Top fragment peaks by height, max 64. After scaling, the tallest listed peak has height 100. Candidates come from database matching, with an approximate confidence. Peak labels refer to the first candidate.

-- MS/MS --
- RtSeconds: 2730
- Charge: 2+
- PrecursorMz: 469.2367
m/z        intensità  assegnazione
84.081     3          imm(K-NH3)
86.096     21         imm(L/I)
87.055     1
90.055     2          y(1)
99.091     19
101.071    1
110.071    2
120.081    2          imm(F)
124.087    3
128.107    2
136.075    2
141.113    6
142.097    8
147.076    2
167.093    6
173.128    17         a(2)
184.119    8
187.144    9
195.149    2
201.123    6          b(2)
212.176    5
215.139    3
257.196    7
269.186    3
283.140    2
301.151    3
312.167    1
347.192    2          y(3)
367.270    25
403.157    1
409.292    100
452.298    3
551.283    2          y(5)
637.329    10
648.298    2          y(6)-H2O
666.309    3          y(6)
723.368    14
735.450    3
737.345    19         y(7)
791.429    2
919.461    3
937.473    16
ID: SIADGFKEA, probability 98%
Formula: C41H64N10O15
Calculated monoisotopic mass: 936.4553 Da
Error: +3.8 ppm
Bond coverage: 5 of 8
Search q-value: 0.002
Organism: Homo sapiens
Observed mass: 936.459 Da

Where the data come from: Sample species: Homo sapiens. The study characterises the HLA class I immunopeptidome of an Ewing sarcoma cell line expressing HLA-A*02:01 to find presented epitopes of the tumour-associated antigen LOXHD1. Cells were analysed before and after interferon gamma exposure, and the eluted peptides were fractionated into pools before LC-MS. There was no protease digestion in this experiment. Instrument of acquisition: Orbitrap Fusion.